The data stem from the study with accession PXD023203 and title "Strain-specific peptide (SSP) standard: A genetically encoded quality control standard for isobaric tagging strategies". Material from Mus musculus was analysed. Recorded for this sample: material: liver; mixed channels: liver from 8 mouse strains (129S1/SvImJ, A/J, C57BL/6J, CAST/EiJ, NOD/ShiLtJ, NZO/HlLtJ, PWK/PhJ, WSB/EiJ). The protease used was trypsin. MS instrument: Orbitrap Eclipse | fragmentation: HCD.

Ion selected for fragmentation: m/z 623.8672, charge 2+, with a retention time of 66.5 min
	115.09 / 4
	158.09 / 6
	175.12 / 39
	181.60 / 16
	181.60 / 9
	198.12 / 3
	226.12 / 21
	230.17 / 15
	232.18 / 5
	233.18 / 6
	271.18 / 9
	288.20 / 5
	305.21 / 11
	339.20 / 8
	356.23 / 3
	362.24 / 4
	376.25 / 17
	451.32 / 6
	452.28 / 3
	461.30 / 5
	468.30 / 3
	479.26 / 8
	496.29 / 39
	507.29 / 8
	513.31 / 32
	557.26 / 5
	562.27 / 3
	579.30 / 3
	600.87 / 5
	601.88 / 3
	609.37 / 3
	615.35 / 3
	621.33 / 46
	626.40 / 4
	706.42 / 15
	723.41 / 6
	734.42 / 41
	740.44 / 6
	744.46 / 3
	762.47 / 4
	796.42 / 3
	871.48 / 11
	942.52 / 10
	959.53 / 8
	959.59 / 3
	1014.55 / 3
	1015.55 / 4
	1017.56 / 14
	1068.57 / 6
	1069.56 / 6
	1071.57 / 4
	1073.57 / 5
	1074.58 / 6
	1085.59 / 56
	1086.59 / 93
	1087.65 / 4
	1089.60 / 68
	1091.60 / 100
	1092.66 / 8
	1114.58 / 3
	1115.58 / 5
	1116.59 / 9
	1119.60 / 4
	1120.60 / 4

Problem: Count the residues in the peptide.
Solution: A total of 8 residues.

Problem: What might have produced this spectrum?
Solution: [TMTpro]-AMNIPQIR
Conf.: very high, 99%

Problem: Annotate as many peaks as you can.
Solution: 175.12 y(1), 288.20 y(2), 513.31 y(4), 626.40 y(5), 740.44 y(6), 871.48 y(7), 376.25 b(1), 507.29 b(2), 621.33 b(3), 734.42 b(4), 959.53 b(6), 158.09 y(1)-NH3, 271.18 y(2)-NH3, 496.29 y(4)-NH3, 609.37 y(5)-NH3, 723.41 y(6)-NH3, 706.42 a(4), 615.35 precursor-NH3²⁺, 339.20 int. IPQ, 452.28 int. IPQI, 305.21 cleaved tag

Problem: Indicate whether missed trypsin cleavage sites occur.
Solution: No.